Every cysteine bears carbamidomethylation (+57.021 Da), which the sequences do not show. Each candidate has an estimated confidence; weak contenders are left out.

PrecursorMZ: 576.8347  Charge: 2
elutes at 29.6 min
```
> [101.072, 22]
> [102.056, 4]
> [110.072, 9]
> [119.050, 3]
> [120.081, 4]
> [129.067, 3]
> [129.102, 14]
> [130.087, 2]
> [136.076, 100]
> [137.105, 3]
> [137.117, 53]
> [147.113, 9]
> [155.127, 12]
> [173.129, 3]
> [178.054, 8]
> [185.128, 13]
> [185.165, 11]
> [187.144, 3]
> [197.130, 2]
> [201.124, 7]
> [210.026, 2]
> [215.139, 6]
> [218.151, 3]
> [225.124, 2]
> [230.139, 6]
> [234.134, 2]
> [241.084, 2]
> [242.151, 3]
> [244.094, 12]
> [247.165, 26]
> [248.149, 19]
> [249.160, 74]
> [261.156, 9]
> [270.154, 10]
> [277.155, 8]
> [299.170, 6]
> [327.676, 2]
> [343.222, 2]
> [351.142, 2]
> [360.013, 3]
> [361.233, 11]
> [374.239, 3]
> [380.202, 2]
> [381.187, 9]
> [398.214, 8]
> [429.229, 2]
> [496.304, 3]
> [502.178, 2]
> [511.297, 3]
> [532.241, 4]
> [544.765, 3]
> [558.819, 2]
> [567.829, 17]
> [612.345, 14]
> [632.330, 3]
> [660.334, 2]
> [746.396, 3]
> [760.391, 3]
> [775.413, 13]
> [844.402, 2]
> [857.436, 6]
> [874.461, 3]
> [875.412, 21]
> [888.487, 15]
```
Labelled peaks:
ion	m/z
y1 +K[Label:13C(6)15N(2)]	155.127
y2 +D	270.154
y3 +Q	398.214
y4 +L	511.297
y5 +T	612.345
y6 +Y	775.413
y7 +L	888.487
y1-H2O	137.117
y3-H2O	380.202
y3-NH3	381.187
b2-H2O	247.165
b2-NH3	248.149
b3-NH3	361.233
a1	101.072
p-H2O²⁺	567.829
TL-CO internal	187.144
TL-H2O internal	197.130
TL internal	215.139
LQ internal	242.151
QD internal	244.094
LY-CO internal	249.160
LY internal	277.155
imm. Y	136.076
Interpretation: QK[Label:13C(6)15N(2)]LYTLQDK[Label:13C(6)15N(2)] - 0.99
Theoretical neutral mass: 1151.6521 Da
Backbone bonds with an ion: 7 of 8
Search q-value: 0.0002
Protein match: Fatty acid synthase (FASN, P49327)

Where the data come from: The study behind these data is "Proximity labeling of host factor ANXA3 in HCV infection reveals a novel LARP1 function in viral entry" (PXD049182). SILAC-labeled Huh7.5 cells, biotin labeling, streptavidin pull-down of mixed light/heavy lysates, SDS-PAGE and in-gel trypsin digestion; nanoAcquity C18 60 min gradient, Q Exactive DDA top15 HCD. Conditions of this sample: organism: Homo sapiens; hepatitis C virus; strain: Huh7.5; material: cell lysate streptavidin pull-down; extract: biotinylated proteins, streptavidin enrichment, in-gel trypsin digest. The peptides result from digestion with trypsin. Instrument: Q Exactive; fragmentation: HCD.